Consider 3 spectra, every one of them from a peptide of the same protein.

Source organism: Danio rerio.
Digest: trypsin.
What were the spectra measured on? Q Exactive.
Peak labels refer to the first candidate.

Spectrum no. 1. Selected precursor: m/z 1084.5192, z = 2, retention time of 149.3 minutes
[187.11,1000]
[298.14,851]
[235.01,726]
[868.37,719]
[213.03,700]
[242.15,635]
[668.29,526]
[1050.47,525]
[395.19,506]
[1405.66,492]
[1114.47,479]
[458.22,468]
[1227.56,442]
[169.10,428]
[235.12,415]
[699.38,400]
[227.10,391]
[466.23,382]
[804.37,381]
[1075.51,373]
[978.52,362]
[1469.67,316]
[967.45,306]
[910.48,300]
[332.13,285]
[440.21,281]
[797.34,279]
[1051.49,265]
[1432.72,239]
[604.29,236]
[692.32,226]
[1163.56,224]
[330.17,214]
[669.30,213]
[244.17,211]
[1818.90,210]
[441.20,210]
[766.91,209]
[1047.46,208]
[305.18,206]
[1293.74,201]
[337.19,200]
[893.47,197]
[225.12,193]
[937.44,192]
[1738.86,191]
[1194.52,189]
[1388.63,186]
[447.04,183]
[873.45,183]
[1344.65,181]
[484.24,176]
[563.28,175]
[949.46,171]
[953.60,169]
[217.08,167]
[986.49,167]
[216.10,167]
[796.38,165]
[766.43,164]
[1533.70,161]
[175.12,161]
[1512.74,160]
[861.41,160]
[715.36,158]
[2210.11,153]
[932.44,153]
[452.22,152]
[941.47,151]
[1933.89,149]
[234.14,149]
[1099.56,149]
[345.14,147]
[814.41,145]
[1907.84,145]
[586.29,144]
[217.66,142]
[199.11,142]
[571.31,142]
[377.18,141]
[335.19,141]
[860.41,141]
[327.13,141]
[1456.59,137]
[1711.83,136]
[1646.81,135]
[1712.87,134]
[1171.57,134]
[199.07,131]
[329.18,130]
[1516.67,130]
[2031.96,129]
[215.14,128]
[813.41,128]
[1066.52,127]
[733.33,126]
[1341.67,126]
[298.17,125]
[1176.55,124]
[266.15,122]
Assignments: 868.37 is y8 | 242.15 is b2 | 668.29 is y6 | 1405.66 is y13-CH4SO | 1114.47 is y10 | 458.22 is b4 | 1227.56 is y11 | 699.38 is b6 | 804.37 is y8-CH4SO | 1075.51 is parent-H2O 2+ | 1469.67 is y13 | 967.45 is y9 | 440.21 is b4-H2O | 797.34 is y7 | 604.29 is y6-CH4SO | 1163.56 is y11-CH4SO | 330.17 is internal SEL | 669.30 is y12-H2O 2+ | 441.20 is b4-NH3 | 305.18 is y3 | 225.12 is b2-NH3 | 796.38 is b7-NH3 | 452.22 is y4 | 941.47 is b8 | 234.14 is y2 | 345.14 is internal QSE | 571.31 is b5 | 327.13 is internal QSE-H2O | 1646.81 is y15-CH4SO | 329.18 is b3 | 813.41 is b7 | 733.33 is y7-CH4SO
Call: IQSELQNQIM[Oxidation]VAESEM[Oxidation]ASK - very strong

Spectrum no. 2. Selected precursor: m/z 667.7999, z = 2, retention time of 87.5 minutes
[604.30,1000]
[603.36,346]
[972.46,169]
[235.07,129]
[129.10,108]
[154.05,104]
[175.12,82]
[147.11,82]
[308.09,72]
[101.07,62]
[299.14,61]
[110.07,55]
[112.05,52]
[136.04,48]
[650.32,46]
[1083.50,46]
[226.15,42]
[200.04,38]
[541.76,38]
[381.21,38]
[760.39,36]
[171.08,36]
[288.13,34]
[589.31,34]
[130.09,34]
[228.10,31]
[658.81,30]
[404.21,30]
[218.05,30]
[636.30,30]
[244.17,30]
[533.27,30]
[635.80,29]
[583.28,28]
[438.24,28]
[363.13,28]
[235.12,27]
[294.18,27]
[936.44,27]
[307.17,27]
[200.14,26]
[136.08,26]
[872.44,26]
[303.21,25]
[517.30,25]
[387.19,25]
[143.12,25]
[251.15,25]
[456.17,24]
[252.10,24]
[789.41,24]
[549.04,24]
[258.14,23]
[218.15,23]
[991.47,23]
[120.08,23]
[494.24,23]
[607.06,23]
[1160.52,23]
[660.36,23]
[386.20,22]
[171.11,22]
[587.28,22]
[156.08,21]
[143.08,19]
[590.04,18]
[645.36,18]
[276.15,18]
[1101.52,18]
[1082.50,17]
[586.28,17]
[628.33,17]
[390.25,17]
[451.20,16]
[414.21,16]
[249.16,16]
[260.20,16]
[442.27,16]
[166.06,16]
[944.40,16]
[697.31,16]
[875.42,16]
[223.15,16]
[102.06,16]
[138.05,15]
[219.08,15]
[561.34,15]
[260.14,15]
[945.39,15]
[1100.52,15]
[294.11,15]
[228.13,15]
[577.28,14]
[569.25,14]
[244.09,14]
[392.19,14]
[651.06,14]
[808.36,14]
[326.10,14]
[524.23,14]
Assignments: 972.46 is y8 | 235.07 is b2 | 129.10 is y1-H2O | 147.11 is y1 | 101.07 is immonium Q | 299.14 is b3-CH4SO | 1083.50 is y9-NH3 | 541.76 is y9-H2O 2+ | 760.39 is y6 | 171.08 is b2-CH4SO | 130.09 is y1-NH3 | 404.21 is y3 | 636.30 is parent-CH4SO 2+ iso1 | 635.80 is parent-CH4SO 2+ | 363.13 is b3 | 517.30 is y4 | 387.19 is y3-NH3 | 258.14 is y2-H2O | 386.20 is y3-H2O | 645.36 is y5 | 276.15 is y2 | 1101.52 is y9 iso1 | 1082.50 is y9-H2O | 628.33 is y5-NH3 | 875.42 is y7 | 102.06 is immonium E | 1100.52 is y9
Call: SM[Oxidation]QPDDQLQEK - very strong

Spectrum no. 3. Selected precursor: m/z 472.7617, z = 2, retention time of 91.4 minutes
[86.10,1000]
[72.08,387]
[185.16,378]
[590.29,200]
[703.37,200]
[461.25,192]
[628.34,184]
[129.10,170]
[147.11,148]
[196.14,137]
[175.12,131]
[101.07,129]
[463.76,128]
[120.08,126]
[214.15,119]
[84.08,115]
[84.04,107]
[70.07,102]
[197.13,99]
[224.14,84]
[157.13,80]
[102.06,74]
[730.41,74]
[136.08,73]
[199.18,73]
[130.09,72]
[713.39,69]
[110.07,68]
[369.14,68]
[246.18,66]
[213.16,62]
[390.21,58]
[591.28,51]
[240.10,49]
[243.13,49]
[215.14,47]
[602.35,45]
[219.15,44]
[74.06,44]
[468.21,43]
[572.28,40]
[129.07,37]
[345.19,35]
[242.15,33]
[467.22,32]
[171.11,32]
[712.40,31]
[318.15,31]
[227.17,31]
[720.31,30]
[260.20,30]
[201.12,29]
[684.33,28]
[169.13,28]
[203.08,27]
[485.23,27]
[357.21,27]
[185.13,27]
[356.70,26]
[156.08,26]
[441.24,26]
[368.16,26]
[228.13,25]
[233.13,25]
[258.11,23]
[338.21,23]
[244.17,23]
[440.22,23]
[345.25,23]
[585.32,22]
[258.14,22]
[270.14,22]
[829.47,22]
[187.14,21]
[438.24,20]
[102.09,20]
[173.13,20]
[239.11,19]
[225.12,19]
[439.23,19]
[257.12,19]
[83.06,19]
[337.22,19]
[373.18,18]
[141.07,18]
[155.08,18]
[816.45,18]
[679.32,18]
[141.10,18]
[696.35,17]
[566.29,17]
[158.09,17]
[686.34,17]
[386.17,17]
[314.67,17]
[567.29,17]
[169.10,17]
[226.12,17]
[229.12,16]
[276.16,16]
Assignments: 86.10 is immonium L/I | 590.29 is y5 | 703.37 is y6 | 461.25 is y4 | 175.12 is y1 | 101.07 is a1 | 463.76 is parent-H2O 2+ | 214.15 is a2 | 84.04 is immonium E-H2O | 224.14 is b2-H2O | 102.06 is immonium E | 390.21 is y3 | 572.28 is y5-H2O | 242.15 is b2 | 338.21 is b3-NH3 | 225.12 is b2-NH3 | 337.22 is b3-H2O | 373.18 is y3-NH3 | 816.45 is y7 | 158.09 is y1-NH3 | 686.34 is y6-NH3
Call: QLLEASQR - very strong
Looks chimeric with: LVQQEVVK/2 at m/z 471.78, with 147.11 is y1 | 213.16 is b2 | 246.18 is y2 | 345.25 is y3 | 602.35 is y5 | 730.41 is y6 | 829.47 is y7

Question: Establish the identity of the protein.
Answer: Kinectin 1 (ktn1, E7F049).

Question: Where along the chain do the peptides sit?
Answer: IQSELQNQIMVAESEMASK (560-578), QLLEASQR (612-619), SMQPDDQLQEK (620-630).

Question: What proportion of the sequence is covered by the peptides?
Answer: 3% of the protein: 38 of 1262 residues.